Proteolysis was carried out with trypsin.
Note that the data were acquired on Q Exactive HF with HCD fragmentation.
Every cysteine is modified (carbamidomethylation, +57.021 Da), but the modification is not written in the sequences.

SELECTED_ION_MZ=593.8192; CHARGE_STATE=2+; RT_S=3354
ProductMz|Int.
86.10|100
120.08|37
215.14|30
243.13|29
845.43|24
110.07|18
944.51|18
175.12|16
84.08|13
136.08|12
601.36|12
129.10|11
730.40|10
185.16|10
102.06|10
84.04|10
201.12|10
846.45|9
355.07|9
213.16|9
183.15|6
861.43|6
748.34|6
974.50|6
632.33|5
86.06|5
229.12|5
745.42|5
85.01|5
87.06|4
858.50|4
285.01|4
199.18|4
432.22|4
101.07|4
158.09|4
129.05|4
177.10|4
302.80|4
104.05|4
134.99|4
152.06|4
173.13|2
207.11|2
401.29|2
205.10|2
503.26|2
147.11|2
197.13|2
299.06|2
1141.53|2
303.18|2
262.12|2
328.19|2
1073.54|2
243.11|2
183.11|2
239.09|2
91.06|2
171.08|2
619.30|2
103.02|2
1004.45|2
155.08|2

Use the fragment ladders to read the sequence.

Precursor record: m/z 593.8192 | charge 2+ | neutral mass 1185.624 Da.

Take water plus a proton (19.018) as the start and read the y series from the C-terminus:
y1 175.12: +156.10 = R
y3 401.29: +226.17 = a gap consistent with L/I + L/I
y5 601.36: +200.07 = a gap that may be A + E (this step gives no order)
y6 730.40: +129.04 = E
y7 845.43: +115.03 = a gap consistent with D
y8 944.51: +99.08 = V
y9 1073.54: +129.03 = E
How far from the last y ion to MH+? 113.09 = L/I

Together the steps give LEV{115.03}E{200.07}{226.17}R, with each open stretch written as its mass. Each L may be isoleucine.

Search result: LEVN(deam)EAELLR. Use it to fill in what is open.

115.03 = N(deam) (calculated 115.027)
200.07 = AE (calculated 200.080)
226.17 = LL (calculated 226.168)
Total: 1185.624 Da calculated, 1185.624 Da from the precursor.

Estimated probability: 99%
Assigned peaks:
m/z 86.10: immonium L/I
m/z 215.14: a2
m/z 243.13: b2
m/z 845.43: y7
m/z 944.51: y8
m/z 175.12: y1
m/z 601.36: y5
m/z 730.40: y6
m/z 102.06: immonium E
m/z 84.04: immonium E-18
m/z 201.12: internal EV-28
m/z 229.12: internal EV
m/z 158.09: y1-17
m/z 401.29: y3
m/z 1073.54: y9